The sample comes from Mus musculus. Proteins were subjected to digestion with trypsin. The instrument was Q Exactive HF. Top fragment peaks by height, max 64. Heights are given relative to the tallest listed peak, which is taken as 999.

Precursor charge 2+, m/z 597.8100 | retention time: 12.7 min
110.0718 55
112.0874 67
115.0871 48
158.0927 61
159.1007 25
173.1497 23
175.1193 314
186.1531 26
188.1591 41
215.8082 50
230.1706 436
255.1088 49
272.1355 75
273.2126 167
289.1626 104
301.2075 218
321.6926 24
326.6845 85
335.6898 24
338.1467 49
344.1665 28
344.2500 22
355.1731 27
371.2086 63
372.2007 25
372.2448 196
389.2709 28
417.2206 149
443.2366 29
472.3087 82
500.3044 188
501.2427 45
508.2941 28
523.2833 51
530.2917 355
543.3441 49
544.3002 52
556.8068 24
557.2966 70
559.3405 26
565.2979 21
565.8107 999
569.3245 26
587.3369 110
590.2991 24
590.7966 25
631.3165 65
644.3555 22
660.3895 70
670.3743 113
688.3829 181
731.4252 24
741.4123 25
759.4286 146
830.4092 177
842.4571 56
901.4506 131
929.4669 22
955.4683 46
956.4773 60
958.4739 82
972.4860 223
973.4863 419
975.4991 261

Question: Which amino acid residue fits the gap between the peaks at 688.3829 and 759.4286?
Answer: With a residue mass of 71.0371, alanine (A) matches the gap of 71.0457.

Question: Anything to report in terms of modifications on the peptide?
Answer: Yes, the peptide bears a TMT 6/10/11-plex tag on the N-terminus and oxidation on M7.

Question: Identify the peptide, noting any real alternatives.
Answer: {"[TMT6plex]-AAQSTAM[Oxidation]NR": "99%"}

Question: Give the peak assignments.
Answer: Imm-R-NH3 at 112.0874 | y1-NH3 at 158.0927 | y1 at 175.1193 | whole tag at 230.1706 | y2-NH3 at 272.1355 | a1 at 273.2126 | y2 at 289.1626 | b1 at 301.2075 | a2 at 344.2500 | y3-CH4SO at 372.2007 | b2 at 372.2448 | y4-CH4SO at 443.2366 | a3 at 472.3087 | b3 at 500.3044 | a4 at 559.3405 | prec-CH4SO 2+ at 565.8107 | b4-H2O at 569.3245 | b4 at 587.3369 | y6-CH4SO at 631.3165 | a5 at 660.3895 | b5-H2O at 670.3743 | b5 at 688.3829 | a6 at 731.4252 | b6-H2O at 741.4123 | b6 at 759.4286 | y8-CH4SO at 830.4092 | b7-CH4SO at 842.4571

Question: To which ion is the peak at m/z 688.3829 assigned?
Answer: Identity of m/z 688.3829: b5 - the first 5 residues (AAQST), charge 1+.